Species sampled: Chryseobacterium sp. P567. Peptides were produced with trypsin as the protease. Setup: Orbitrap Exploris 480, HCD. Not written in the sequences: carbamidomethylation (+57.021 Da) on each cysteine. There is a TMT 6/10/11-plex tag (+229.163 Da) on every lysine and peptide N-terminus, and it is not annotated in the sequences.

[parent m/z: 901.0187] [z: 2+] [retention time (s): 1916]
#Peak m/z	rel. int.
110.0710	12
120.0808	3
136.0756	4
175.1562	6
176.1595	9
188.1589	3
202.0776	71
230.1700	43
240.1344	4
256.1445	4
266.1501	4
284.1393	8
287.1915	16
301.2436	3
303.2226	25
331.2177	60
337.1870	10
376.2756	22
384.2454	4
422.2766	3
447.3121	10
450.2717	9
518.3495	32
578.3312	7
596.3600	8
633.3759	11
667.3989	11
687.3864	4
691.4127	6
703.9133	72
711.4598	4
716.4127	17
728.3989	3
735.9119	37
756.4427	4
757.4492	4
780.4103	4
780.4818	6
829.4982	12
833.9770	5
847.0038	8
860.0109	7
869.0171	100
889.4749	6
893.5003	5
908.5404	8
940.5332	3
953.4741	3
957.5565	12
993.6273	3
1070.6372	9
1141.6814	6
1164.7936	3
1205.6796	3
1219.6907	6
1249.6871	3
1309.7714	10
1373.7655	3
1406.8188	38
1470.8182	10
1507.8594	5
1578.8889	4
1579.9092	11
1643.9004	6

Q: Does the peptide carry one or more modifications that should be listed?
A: Yes, report oxidation on M9.

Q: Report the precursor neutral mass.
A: Evaluating 2 × (m/z − 1.00728) gives 1800.023 Da.

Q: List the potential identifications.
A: TPPAAIQLM(+15.99)DAAK
P(correct): 0.99

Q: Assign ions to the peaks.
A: {"y(1)": 376.2756, "y(2)": 447.3121, "y(3)": 518.3495, "y(4)": 633.3759, "y(5)": 780.4103, "y(6)": 893.5003, "y(9)": 1205.6796, "y(11)": 1373.7655, "y(11) 2+": 687.3864, "y(12)": 1470.8182, "y(12) 2+": 735.9119, "b(1)": 331.2177, "b(4)": 596.3600, "b(5)": 667.3989, "b(6)": 780.4818, "b(7)": 908.5404, "y(5)-CH4SO": 716.4127, "y(6)-CH4SO": 829.4982, "y(7)-CH4SO": 957.5565, "y(8)-CH4SO": 1070.6372, "y(9)-CH4SO": 1141.6814, "y(11)-CH4SO": 1309.7714, "y(12)-CH4SO": 1406.8188, "y(12)-CH4SO 2+": 703.9133, "b(10)-CH4SO": 1219.6907, "a(1)": 303.2226, "parent-CH4SO 2+": 869.0171, "internal-PAA": 240.1344, "internal-PPA": 266.1501, "internal-PPAA": 337.1870, "internal-PPAAI": 450.2717, "internal-PPAAIQ": 578.3312, "whole tag": 230.1700}

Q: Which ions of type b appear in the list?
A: b1, b4, b5, b6 and b7.

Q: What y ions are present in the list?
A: y1, y2, y3, y4, y5, y6, y9, y11 and y12.